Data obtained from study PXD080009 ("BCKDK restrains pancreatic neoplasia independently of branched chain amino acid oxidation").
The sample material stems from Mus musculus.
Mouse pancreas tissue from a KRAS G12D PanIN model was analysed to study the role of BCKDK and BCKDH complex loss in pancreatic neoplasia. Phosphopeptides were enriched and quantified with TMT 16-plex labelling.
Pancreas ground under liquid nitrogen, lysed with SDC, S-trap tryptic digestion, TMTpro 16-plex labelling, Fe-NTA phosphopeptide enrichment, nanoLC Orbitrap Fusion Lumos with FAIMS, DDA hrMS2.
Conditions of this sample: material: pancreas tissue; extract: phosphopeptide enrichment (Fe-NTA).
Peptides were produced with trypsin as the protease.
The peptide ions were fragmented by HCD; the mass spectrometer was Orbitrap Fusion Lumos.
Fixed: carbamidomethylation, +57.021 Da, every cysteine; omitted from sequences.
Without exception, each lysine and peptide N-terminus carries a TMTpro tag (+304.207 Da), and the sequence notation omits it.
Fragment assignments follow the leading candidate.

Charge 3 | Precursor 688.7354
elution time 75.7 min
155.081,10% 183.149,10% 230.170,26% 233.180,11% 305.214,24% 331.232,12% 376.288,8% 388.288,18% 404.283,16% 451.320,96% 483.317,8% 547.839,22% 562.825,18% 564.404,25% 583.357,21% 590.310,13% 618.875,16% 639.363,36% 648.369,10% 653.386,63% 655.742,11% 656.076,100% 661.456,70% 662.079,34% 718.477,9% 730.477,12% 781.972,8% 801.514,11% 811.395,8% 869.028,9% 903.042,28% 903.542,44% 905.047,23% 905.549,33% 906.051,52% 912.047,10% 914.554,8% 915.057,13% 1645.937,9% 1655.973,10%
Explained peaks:
656.076 → precursor-H3PO4³⁺
451.320 → y1
661.456 → y3
653.386 → b7-H3PO4²⁺
564.404 → y2
305.214 → tag ion
547.839 → b4²⁺
583.357 → b5²⁺
404.283 → b1
618.875 → b6²⁺
331.232 → y3²⁺
730.477 → y4-H3PO4
801.514 → y5-H3PO4
483.317 → b3²⁺
376.288 → a1
781.972 → y9-H3PO4²⁺
Proposed peptide: VKEEAAS[+79.9663]PLK
Match probability: 0.99
Elemental formula: C71[13C]21H158N15[15N]6O28P | Theoretical neutral mass: 2063.1849 Da | Mass error: -0.3 ppm | Intensity explained: 53% | Cleavages seen: 8 of 9 | Protein: Arginine-glutamic acid dipeptide repeats protein (Rere, Q80TZ9) | Observed mass: 2063.184 Da